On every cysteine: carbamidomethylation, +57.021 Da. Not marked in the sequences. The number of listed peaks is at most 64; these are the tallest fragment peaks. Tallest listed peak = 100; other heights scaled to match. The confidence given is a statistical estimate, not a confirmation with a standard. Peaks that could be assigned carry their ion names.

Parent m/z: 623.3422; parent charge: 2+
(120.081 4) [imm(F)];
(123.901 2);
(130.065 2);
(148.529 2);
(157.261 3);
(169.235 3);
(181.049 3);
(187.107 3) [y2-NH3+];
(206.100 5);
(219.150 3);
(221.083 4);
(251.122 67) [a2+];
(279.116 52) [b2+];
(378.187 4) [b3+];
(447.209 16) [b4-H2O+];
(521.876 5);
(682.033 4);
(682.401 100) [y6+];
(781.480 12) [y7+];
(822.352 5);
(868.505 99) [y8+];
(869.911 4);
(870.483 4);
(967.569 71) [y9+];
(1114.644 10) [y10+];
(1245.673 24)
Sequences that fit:
* MFVSVPRPQGK - firm
Modified residues: none
Chemical formula: C56H92N16O14S
Calculated monoisotopic mass: 1244.6700 Da
Intensity explained: 86%
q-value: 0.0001
From protein: Pulmonary surfactant-associated protein B (LOC113497828, A0A7E5VYH6)
Organism: Trichoplusia ni

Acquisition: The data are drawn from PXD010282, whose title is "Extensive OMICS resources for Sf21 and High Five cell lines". The study's record names Spodoptera frugiperda and Trichoplusia ni. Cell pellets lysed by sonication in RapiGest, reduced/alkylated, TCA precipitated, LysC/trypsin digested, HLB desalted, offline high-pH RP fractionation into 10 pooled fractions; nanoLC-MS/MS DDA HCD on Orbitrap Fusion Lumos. Sample details: strain: High Five; material: cells; extract: tryptic peptides, high pH reversed-phase prefractionated; method: MaxQuant Andromeda peak list, HCD FTMS. Proteins were proteolysed with trypsin. Where isotope peaks gave a fragment's charge, it was converted to its singly charged m/z.